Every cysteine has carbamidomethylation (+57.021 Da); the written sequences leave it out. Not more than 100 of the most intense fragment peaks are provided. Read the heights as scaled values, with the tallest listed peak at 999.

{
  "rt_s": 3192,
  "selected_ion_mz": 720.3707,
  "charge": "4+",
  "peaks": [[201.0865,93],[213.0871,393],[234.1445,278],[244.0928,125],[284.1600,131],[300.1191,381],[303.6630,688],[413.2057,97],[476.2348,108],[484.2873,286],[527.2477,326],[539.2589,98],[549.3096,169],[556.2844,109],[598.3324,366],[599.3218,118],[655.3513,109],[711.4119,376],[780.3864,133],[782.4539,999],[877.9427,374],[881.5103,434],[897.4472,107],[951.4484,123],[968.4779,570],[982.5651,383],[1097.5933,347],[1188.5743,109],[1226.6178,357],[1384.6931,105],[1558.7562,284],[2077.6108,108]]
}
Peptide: GVPDSINKQNAPVSSSAEDTVALNHLSK
How sure: very likely, 90%
Mods: none
Calculated monoisotopic mass: 2877.4468 Da
Error: +2.4 ppm
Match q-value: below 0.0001
Protein match: RNA-binding protein KhpB (khpB, Q8DVX2)
Location: 69-96
Protein's organism: Streptococcus mutans
Precursor neutral mass: 2877.454 Da
Order not shown by the fragments: G1-A11, P12-V13, S16-A17, H25-L26, S27-K28
Annotated peaks: 201.0865 is int. AE | 213.0871 is int. PD | 234.1445 is y2 | 284.1600 is int. PVS | 300.1191 is int. PDS | 484.2873 is y4 | 527.2477 is int. PDSIN | 549.3096 is y10++ | 598.3324 is y5 | 711.4119 is y6 | 782.4539 is y7 | 877.9427 is y17++ | 881.5103 is y8 | 982.5651 is y9 | 1097.5933 is y10 | 1226.6178 is y11 | 1384.6931 is y13 | 1558.7562 is y15

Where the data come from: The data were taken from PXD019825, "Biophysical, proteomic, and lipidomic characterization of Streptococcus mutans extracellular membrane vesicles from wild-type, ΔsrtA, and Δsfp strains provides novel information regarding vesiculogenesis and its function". The material is from Streptococcus mutans serotype C. Recorded for this sample: material: cytoplasmic membrane; medium: Terleckyj defined medium; genotype: wild type. Enzyme used for proteolysis: trypsin. Instrument of acquisition: Q Exactive HF.